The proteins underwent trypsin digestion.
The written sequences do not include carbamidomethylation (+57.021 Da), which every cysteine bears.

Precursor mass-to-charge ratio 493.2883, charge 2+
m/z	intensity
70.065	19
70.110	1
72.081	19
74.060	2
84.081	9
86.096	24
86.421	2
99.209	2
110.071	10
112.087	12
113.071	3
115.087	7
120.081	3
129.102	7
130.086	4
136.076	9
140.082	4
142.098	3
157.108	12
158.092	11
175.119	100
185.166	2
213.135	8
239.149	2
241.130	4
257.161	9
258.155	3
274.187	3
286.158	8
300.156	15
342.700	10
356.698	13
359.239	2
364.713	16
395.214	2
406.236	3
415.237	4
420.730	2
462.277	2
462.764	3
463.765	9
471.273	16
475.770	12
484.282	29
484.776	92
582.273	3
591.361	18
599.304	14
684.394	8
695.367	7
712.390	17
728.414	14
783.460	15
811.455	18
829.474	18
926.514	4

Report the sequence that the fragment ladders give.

For precursor m/z 493.2883 and charge 2+: neutral mass 984.562 Da.

y ladder as read from the C-terminus, with water plus a proton (19.018) as the base:
y1 175.119: +156.101 = R
y2 274.187: +99.068 = V
y ion 591.361: +317.174 = an unassigned stretch
y ion 728.414: +137.053 = H
y ion 829.474: +101.060 = T
End of the y ladder to MH+: 156.10 = R

b fragments, read from the N-terminus, starting with one proton (1.007):
b2 258.155: +257.148 = a gap that could be E + K, or R + T
b3 395.214: +137.059 = H
b5 599.304: +204.090 = a gap that could be F + G
b6 712.390: +113.086 = L/I
b7 811.455: +99.065 = V
Last b ion to whole peptide (MH+, less water): 156.10 = R

Together the steps give RTH(204.090 Da)LVR, with each open stretch written as its mass. Each L may be isoleucine.

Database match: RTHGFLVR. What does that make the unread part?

Gap 204.090 -> GF (204.090)
Total: 984.562 Da calculated, 984.562 Da from the precursor.

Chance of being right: 0.99
Annotation: 175.119 [y1] | 274.187 [y2] | 591.361 [y5] | 728.414 [y6] | 364.713 [y6++] | 829.474 [y7] | 415.237 [y7++] | 258.155 [b2] | 395.214 [b3] | 599.304 [b5] | 300.156 [b5++] | 712.390 [b6] | 356.698 [b6++] | 811.455 [b7] | 406.236 [b7++] | 157.108 [y1-H2O] | 158.092 [y1-NH3] | 257.161 [y2-NH3] | 241.130 [b2-NH3] | 582.273 [b5-NH3] | 695.367 [b6-NH3] | 684.394 [a6] | 783.460 [a7] | 484.282 [p-H2O++] | 484.776 [p-NH3++] | 72.081 [imm. V] | 74.060 [imm. T] | 86.096 [imm. L/I] | 110.071 [imm. H] | 112.087 [imm. R-NH3] | 120.081 [imm. F]